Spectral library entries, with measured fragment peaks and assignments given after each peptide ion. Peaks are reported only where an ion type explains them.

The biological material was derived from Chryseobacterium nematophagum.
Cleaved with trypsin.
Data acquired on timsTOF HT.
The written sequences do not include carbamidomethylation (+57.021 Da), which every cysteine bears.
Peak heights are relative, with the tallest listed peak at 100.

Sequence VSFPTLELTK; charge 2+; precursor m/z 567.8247
431.233 ... 6.0 <b4>
441.233 ... 10.2 <int(PTLE)>
474.777 ... 8.6 <y8++>
554.321 ... 9.4 <int(PTLEL)>
603.372 ... 8.8 <y5>
704.418 ... 24.8 <y6>
783.467 ... 9.9 <y7-H2O>
801.475 ... 100.0 <y7>
948.539 ... 15.3 <y8>
1035.571 ... 27.4 <y9>
Probability: 99%

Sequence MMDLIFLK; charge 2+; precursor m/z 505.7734
242.188 ... 5.3 <y2-H2O>
342.200 ... 35.2 <int(DLI)>
378.114 ... 25.9 <b3>
407.263 ... 52.1 <y3>
440.255 ... 3.9 <y7++>
473.245 ... 23.6 <int(MDLI)>
489.269 ... 19.4 <int(DLIF)>
497.258 ... 4.3 <precursor-NH3++>
520.344 ... 39.2 <y4>
576.287 ... 6.4 <a5>
604.287 ... 14.7 <b5>
633.432 ... 46.1 <y5>
730.449 ... 3.9 <y6-H2O>
748.464 ... 81.3 <y6>
879.504 ... 100.0 <y7>
Probability: 99%

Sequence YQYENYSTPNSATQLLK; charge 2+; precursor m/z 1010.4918
260.200 ... 5.0 <y2>
292.131 ... 17.2 <b2>
455.194 ... 11.1 <b3>
501.341 ... 4.4 <y4>
570.223 ... 5.5 <int(YENY)>
584.239 ... 17.8 <b4>
673.424 ... 7.2 <y6>
681.252 ... 19.3 <b5-NH3>
698.276 ... 17.7 <b5>
760.456 ... 20.9 <y7>
844.319 ... 6.3 <b6-NH3>
856.421 ... 7.3 <y15-NH3++>
861.343 ... 16.2 <b6>
928.958 ... 10.7 <y16++>
931.355 ... 8.8 <b7-NH3>
948.372 ... 12.9 <b7>
971.553 ... 100.0 <y9>
1001.496 ... 8.7 <precursor-H2O++>
1001.981 ... 19.8 <precursor-NH3++>
1031.419 ... 12.7 <b8-H2O>
1049.424 ... 8.8 <b8>
1072.603 ... 26.2 <y10>
1159.633 ... 20.2 <y11>
1260.525 ... 4.7 <b10>
1322.693 ... 11.6 <y12>
1436.733 ... 11.8 <y13>
1728.851 ... 33.2 <y15>
1873.865 ... 8.9 <b16>
Probability: 99%